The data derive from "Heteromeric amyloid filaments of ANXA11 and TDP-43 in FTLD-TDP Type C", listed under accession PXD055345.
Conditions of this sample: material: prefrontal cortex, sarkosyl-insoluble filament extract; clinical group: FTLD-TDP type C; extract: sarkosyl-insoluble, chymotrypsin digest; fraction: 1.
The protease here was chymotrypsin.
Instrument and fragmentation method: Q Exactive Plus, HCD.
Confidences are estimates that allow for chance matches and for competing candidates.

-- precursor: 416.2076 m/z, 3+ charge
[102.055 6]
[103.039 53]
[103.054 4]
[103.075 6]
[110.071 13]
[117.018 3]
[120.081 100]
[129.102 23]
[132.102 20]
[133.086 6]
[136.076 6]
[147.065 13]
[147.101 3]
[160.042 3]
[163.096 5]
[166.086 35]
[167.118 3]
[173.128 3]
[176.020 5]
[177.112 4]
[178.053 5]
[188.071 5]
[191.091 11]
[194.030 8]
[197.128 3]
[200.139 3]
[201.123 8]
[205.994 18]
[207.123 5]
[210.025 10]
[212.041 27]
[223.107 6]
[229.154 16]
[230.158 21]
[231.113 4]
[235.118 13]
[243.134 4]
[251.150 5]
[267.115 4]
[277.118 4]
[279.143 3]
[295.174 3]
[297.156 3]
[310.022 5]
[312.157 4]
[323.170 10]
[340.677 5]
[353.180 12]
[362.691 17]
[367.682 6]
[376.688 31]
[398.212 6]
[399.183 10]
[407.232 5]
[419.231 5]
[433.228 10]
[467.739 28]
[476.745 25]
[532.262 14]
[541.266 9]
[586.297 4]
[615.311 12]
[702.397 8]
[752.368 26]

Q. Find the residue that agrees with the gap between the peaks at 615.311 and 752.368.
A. The gap is 137.057, which matches histidine (H), residue mass 137.059.

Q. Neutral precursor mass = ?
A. 1245.601 Da, i.e. (m/z − 1.00728) × 3.

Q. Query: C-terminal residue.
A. F, phenylalanine.

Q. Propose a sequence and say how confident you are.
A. {"TERVEHLSEF": "very high, 98%"}

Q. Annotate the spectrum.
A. y1 at 166.086; b5 at 615.311; b6 at 752.368; b6 2+ at 376.688; b7 2+ at 433.228; b8 2+ at 476.745; b9 2+ at 541.266; y2-H2O at 277.118; b6-H2O 2+ at 367.682; b8-H2O 2+ at 467.739; b9-H2O 2+ at 532.262; int LS-CO at 173.128; int LS at 201.123; int HL at 251.150; Imm-E at 102.055; Imm-H at 110.071; Imm-F at 120.081

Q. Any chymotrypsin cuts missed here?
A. 1 (after L7).

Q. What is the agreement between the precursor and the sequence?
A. Calc. m/z 416.2069, error +1.6 ppm.

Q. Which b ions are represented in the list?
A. b5, b6, b7, b8 and b9.